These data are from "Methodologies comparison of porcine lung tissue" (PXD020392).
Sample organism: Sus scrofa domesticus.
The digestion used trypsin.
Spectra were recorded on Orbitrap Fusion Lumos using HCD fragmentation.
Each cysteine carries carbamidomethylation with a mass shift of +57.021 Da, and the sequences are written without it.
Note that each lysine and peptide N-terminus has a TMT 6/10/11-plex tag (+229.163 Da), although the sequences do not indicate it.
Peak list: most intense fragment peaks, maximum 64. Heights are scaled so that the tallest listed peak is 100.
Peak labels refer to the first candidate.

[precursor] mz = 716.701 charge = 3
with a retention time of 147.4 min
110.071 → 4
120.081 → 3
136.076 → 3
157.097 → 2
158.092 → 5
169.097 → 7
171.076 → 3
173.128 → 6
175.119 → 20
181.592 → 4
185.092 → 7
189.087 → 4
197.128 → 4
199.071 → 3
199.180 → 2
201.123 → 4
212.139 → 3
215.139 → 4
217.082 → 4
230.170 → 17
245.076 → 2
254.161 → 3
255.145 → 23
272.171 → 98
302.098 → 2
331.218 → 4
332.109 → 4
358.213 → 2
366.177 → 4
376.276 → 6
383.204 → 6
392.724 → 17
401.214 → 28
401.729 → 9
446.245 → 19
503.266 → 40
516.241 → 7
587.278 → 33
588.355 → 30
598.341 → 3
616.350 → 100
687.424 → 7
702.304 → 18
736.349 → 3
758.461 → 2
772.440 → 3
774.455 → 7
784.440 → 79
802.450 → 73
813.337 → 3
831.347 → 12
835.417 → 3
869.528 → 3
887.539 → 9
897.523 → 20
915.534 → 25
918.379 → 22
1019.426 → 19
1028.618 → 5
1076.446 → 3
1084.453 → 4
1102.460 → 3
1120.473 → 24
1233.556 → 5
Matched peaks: 158.092 (y1-17), 171.076 (int TS-18), 173.128 (int SL-28), 175.119 (y1), 189.087 (int TS), 197.128 (int LT-18), 199.071 (int SE-18), 201.123 (int SL), 215.139 (int LT), 217.082 (int SE), 230.170 (cleaved tag), 245.076 (int ED), 254.161 (y2-18), 255.145 (y2-17), 272.171 (y2), 302.098 (int DAD), 331.218 (b1), 332.109 (int SED), 383.204 (y3-18), 401.214 (y3), 446.245 (b2), 503.266 (b3), 516.241 (y4), 587.278 (y5), 588.355 (a4), 598.341 (b4-18), 616.350 (b4), 702.304 (y6), 774.455 (a6), 784.440 (b6-18), 802.450 (b6), 813.337 (y7-18), 831.347 (y7), 887.539 (a7), 897.523 (b7-18), 915.534 (b7), 918.379 (y8), 1019.426 (y9), 1028.618 (b8), 1102.460 (y10-18), 1120.473 (y10), 1233.556 (y11)
Sequence: TDGLVSLLTTSEDADEPR
Estimated confidence: 0.99
Elemental formula: C87[13C]4H151N22[15N]O36; Monoisotopic mass: 2147.0797 Da; Precursor neutral mass: 2147.081 Da; Residues whose order the peaks leave open: V5-S6